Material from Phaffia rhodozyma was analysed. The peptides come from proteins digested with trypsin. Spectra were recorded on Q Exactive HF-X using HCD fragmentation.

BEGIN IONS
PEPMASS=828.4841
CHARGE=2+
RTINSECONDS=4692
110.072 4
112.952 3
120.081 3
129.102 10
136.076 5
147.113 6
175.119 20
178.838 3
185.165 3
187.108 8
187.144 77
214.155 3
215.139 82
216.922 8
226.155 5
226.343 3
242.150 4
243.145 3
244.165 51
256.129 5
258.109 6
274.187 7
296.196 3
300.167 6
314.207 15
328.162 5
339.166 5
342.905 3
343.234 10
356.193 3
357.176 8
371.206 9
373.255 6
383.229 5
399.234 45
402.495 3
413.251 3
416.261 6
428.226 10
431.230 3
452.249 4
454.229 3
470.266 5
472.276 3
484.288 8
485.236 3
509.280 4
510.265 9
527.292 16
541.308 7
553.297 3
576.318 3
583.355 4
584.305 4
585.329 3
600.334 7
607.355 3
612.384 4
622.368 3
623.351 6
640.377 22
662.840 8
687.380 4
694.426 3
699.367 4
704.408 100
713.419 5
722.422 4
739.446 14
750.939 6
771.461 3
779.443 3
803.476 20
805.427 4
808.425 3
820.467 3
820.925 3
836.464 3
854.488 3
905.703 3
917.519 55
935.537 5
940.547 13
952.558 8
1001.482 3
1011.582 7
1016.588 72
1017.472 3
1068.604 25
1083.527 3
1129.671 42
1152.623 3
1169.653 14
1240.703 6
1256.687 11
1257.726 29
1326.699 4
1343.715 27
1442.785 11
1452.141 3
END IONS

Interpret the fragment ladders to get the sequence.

A precursor at m/z 828.4841 with charge 2+ means a neutral mass of 1654.954 Da.

y series, read from the C-terminus, starting from water plus a proton (19.018):
y1 175.119: +156.101 = R
y2 274.187: +99.068 = V
y3 373.255: +99.068 = V
y5 607.355: +234.100 = a gap (could be A + Y, or F + S, or H + P, in either order)
y6 704.408: +97.053 = P
y7 803.476: +99.068 = V
y8 917.519: +114.043 = N
y9 1016.588: +99.069 = V
y10 1129.671: +113.083 = L/I
y11 1257.726: +128.055 = Q
MH+ minus the last y ion: 398.23 = residues not identified by this step

The b ions, taken from the N-terminus, build up from a proton (1.007):
b 399.234: +398.227 = residues not identified by this step
b 527.292: +128.058 = Q
b 640.377: +113.085 = L/I
b 739.446: +99.069 = V
b 952.558: +213.112 = a gap (could be G + R, or N + V, in either order)

These singly charged ions give only part of the sequence: [398.227 Da]QLVNVP[234.100 Da]VVR. L = Leu or Ile.

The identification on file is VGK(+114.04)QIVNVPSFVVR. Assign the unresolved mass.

VGK(+114.04) accounts for the 398.227 gap (calc. 398.228).
SF accounts for the 234.100 gap (calc. 234.100).
The peptide's calculated mass is 1654.952 Da.

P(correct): 99%
Annotated peaks: 175.119 = y1 +R; 274.187 = y2 +V; 373.255 = y3 +V; 607.355 = y5 +SF; 704.408 = y6 +P; 803.476 = y7 +V; 917.519 = y8 +N; 1016.588 = y9 +V; 1129.671 = y10 +I; 1257.726 = y11 +Q; 399.234 = b3 +VGK(+114.04); 527.292 = b4 +Q; 640.377 = b5 +I; 739.446 = b6 +V; 952.558 = b8 +NV; 687.380 = y6-NH3; 1240.703 = y11-NH3; 509.280 = b4-H2O; 510.265 = b4-NH3; 622.368 = b5-H2O; 623.351 = b5-NH3; 722.422 = b6-NH3; 836.464 = b7-NH3; 935.537 = b8-NH3; 129.102 = a2; 612.384 = a5; 214.155 = internal QI-CO; 242.150 = internal QI; 300.167 = internal GK(+114.04); 371.206 = internal K(+114.04)Q; 428.226 = internal GK(+114.04)Q; 431.230 = internal VPSF; 484.288 = internal K(+114.04)QI; 541.308 = internal GK(+114.04)QI; 583.355 = internal K(+114.04)QIV; 120.081 = imm. F
Probable co-eluting peptide: TIVSSTGALNLQEVPK [z=2] - 147.113 = y1; 215.139 = b2; 244.165 = y2; 314.207 = b3; 343.234 = y3; 472.276 = y4; 600.334 = y5; 713.419 = y6; 940.547 = y8; 1011.582 = y9; 1068.604 = y10; 1169.653 = y11; 1256.687 = y12; 1343.715 = y13; 1442.785 = y14